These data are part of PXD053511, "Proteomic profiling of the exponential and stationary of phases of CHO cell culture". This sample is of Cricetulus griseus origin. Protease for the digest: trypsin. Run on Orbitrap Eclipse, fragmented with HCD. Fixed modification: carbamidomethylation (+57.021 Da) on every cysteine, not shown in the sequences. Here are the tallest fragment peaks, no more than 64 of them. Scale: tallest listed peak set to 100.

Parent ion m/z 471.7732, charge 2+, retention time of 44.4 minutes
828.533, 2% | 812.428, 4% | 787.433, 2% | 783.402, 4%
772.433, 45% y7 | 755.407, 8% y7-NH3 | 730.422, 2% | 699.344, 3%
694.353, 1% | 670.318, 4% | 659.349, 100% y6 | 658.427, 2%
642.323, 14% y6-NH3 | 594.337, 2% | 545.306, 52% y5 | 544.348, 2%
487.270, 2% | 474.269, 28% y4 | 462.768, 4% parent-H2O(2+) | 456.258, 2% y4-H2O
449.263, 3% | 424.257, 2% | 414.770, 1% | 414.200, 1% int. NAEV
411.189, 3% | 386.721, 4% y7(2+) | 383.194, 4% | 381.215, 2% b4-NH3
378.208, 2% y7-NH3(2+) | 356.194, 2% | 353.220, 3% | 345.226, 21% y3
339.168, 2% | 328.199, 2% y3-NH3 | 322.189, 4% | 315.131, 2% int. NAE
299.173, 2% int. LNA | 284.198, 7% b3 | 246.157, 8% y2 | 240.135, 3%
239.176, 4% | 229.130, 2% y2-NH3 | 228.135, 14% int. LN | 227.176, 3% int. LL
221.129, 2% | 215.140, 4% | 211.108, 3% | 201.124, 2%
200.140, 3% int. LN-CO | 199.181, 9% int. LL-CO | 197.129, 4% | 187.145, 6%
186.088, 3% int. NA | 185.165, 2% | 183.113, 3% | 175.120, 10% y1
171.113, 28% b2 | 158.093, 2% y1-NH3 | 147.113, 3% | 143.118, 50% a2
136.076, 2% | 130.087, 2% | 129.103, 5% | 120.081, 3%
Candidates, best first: {"GLLNAEVAR": "very strong"}
PTMs: none
Elemental formula: C40H71N13O13
Error: +2.6 ppm
Intensity explained: 81%
Bond coverage: 7 of 8